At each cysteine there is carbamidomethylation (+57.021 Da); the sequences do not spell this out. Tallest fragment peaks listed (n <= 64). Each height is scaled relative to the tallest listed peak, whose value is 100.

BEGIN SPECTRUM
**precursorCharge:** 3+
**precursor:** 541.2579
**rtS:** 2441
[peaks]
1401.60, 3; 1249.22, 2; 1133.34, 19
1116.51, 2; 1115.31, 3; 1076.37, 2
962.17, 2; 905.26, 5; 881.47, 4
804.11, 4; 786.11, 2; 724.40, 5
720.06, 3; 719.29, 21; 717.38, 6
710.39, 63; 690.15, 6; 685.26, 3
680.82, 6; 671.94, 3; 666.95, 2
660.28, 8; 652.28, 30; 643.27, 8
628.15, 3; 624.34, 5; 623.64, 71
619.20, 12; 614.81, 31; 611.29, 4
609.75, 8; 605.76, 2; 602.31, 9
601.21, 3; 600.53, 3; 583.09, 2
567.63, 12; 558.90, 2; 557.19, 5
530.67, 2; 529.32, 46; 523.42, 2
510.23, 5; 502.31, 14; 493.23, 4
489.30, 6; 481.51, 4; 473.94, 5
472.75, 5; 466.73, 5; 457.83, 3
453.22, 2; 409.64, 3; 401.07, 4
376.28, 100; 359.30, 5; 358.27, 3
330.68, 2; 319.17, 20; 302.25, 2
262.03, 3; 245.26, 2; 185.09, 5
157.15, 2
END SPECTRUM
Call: AISESMANTGGGGLGGSR
Confidence: 0.99
Modifications: none; Formula: C63H108N22O26S; Calculated mass: 1620.7526 Da; Mass error: -0.4 ppm; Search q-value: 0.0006; Protein: Uncharacterized protein (NPIL_72661, A0A8X6MMH5); Residues: 812-829; Observed mass: 1620.752 Da; Order not shown by the fragments: A1-I2, S3-E4, S5-M6
Labelled peaks: y2 (262.03) | y3 (319.17) | y4 (376.28) | y5 (489.30) | y8 (660.28) | y8^2 (330.68) | y9 (717.38) | y9^2 (359.30) | y10^2 (409.64) | y11^2 (466.73) | y12^2 (502.31) | y14^2 (611.29) | y16^2 (719.29) | b2 (185.09) | b6 (619.20) | b7 (690.15) | b9 (905.26) | b11^2 (510.23) | b12 (1076.37) | b13 (1133.34) | b14^2 (623.64) | b15^2 (652.28) | b16^2 (680.82) | b17^2 (724.40) | y11-18^2 (457.83) | y12-18^2 (493.23) | y14-18^2 (602.31) | y16-18^2 (710.39) | b6-18 (601.21) | b10-18^2 (472.75) | b14-18^2 (614.81) | b16-18^2 (671.94) | y13^2 or b13^2 (567.63)

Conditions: Derived from Nephila pilipes. Sample details: material: dragline silk. The digestion used trypsin. Which instrument? LTQ Orbitrap. MS2 resolution: low (0.5 m/z tolerance).